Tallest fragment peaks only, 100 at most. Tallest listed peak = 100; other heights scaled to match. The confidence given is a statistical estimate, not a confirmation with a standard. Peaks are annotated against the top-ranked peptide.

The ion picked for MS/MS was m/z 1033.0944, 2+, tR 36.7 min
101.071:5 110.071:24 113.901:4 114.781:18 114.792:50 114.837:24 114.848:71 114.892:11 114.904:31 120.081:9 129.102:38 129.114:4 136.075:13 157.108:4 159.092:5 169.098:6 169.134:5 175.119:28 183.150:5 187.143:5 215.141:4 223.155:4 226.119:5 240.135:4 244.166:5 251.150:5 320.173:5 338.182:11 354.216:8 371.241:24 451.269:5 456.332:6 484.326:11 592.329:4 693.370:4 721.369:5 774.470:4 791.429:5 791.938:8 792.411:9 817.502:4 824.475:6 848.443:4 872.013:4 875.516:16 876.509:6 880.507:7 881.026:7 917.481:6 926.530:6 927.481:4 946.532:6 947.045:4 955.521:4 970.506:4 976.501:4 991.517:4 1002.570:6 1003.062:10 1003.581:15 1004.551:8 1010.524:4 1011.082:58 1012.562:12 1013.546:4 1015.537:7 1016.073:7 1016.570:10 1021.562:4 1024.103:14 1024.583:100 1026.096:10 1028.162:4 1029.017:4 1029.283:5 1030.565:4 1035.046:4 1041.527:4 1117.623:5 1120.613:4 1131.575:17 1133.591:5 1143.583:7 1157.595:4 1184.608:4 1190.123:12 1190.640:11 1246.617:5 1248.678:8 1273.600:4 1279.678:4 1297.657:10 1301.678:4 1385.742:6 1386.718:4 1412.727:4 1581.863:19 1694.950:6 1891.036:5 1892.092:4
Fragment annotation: 175.119 -> y(1) +R, 774.470 -> y(6), 875.516 -> y(7) +T, 1004.551 -> y(8) +E, 1117.623 -> y(9) +I, 1248.678 -> y(10) +M, 1385.742 -> y(11) +H, 693.370 -> y(11)²⁺, 1581.863 -> y(13) +PV, 791.429 -> y(13)²⁺, 1694.950 -> y(14) +I, 215.141 -> b(2) +TI, 371.241 -> b(3) +R, 484.326 -> b(4) +I, 817.502 -> b(7) +PVH, 880.507 -> b(15)²⁺, 1891.036 -> b(16) +M, 157.108 -> y(1)-H2O, 354.216 -> b(3)-NH3, 872.013 -> b(15)-NH3²⁺, 187.143 -> a(2), 456.332 -> a(4), 1024.103 -> p-H2O²⁺, 1024.583 -> p-NH3²⁺, 110.071 -> imm H, 129.114 -> imm R, 791.938 -> y(13)²⁺ iso1
Peptide matches: {"TIRIPVHMIETINKLMR": 0.99}
Monoisotopic mass: 2064.1700 Da | Share of listed intensity explained: 33% | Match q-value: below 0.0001 | Protein match: RNA polymerase sigma factor SigA (sigA, B2UM02) | Residues whose order the peaks leave open: T1-I2, P5-V6, I12-L15

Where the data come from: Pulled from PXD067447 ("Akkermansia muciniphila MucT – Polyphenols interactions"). The sample is from Akkermansia muciniphila ATCC BAA-835. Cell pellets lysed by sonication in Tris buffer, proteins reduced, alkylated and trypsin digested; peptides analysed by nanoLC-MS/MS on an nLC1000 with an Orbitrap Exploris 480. Conditions of this sample: strain: MucT (ATCC BAA-835); material: cells; medium: basal medium; treatment: vehicle control; time: 21 h. Proteins were cut into peptides with trypsin. Fragmentation was carried out by HCD, with Orbitrap Exploris 480 as the instrument.